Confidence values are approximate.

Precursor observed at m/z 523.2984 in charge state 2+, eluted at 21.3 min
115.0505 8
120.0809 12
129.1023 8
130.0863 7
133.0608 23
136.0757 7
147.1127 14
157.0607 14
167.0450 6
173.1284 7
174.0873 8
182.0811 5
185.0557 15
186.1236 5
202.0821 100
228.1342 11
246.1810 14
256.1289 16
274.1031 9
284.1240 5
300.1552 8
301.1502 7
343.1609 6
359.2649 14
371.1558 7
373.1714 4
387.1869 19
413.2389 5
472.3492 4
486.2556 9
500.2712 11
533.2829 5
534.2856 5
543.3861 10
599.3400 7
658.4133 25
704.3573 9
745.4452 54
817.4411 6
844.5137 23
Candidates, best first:
1. SNVSDAIIVK, probability 99%
Formula: C45H80N12O16
Theoretical neutral mass: 1044.5815 Da
Mass error: +0.7 ppm
Share of listed intensity explained: 68%
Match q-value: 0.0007
Observed mass: 1044.582 Da
Termini: one end was not made by the enzyme
Order not fixed by the main ion series: S1-N2
Marked peaks:
115.0505 8 [?]
120.0809 12 [?]
129.1023 8 [y1-H2O]
130.0863 7 [y1-NH3]
133.0608 23 [?]
136.0757 7 [?]
147.1127 14 [y1]
157.0607 14 [?]
167.0450 6 [?]
173.1284 7 [?]
174.0873 8 [a2]
182.0811 5 [?]
185.0557 15 [b2-NH3]
186.1236 5 [?]
202.0821 100 [b2]
228.1342 11 [?]
246.1810 14 [y2]
256.1289 16 [?]
274.1031 9 [internal-SDA]
284.1240 5 [b3-NH3]
300.1552 8 [internal-DAI]
301.1502 7 [b3]
343.1609 6 [?]
359.2649 14 [y3]
371.1558 7 [b4-NH3]
373.1714 4 [internal-VSDA]
387.1869 19 [internal-SDAI]
413.2389 5 [internal-DAII]
472.3492 4 [y4]
486.2556 9 [?]
500.2712 11 [?]
533.2829 5 [?]
534.2856 5 [?]
543.3861 10 [y5]
599.3400 7 [?]
658.4133 25 [y6]
704.3573 9 [?]
745.4452 54 [y7]
817.4411 6 [?]
844.5137 23 [y8]

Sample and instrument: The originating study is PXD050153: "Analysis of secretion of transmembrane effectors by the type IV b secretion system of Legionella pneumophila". This sample is of Legionella pneumophila origin. Cleavage enzyme: trypsin. The instrument was Q Exactive, and the fragmentation method was HCD.